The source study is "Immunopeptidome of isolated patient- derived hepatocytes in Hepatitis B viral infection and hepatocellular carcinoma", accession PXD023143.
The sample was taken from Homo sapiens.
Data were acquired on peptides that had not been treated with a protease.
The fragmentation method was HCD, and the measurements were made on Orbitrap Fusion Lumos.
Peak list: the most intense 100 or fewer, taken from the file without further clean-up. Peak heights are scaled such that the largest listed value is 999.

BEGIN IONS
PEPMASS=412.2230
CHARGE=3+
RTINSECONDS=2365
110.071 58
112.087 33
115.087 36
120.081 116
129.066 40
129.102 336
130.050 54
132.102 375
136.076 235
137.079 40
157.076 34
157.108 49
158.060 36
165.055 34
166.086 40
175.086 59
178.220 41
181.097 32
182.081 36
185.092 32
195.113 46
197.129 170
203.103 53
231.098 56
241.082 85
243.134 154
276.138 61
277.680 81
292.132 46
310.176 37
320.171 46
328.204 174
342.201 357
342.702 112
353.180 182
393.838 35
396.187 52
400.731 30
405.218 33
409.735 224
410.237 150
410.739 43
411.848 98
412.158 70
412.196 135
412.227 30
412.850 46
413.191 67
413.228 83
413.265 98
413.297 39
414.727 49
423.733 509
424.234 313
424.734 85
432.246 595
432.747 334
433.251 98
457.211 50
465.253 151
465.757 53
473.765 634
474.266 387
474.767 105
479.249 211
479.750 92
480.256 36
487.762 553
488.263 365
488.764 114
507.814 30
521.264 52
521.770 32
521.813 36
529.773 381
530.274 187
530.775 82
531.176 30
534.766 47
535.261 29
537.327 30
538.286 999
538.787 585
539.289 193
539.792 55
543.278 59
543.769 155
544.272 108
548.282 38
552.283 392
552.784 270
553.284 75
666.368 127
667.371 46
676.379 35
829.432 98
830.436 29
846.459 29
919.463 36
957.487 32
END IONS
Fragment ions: y1 +L (132.102), b4^2 (277.680), b5^2 +E (342.201), b6 +Y (846.459), b6^2 (423.733), b7^2 +Q (487.762), b8^2 +E (552.283), y2-H2O (243.134), b4-NH3 (537.327), b5-NH3 (666.368), b6-NH3 (829.432), b6-H2O^2 (414.727), b7-NH3 (957.487), b7-NH3^2 (479.249), b8-H2O^2 (543.278), b8-NH3^2 (543.769), imm R-NH3 (112.087), imm Y (136.076), imm Y iso1 (137.079), b5^2 iso1 (342.702), b6^2 iso1 (424.234), b6^2 iso2 (424.734), b7-NH3^2 iso1 (479.750), b7-NH3^2 iso2 (480.256), b7^2 iso1 (488.263), b7^2 iso2 (488.764), b8-NH3^2 iso1 (544.272), b8^2 iso1 (552.784), b8^2 iso2 (553.284), b5-NH3 iso1 (667.371), b6-NH3 iso1 (830.436)
Candidate peptides:
- RQLREYQEL 99%
Formula: C53H87N17O17
Calculated mass: 1233.6466 Da
Matched intensity: 38%
Cleavages seen: 5 of 8
Stretches of unproven order: R1-R4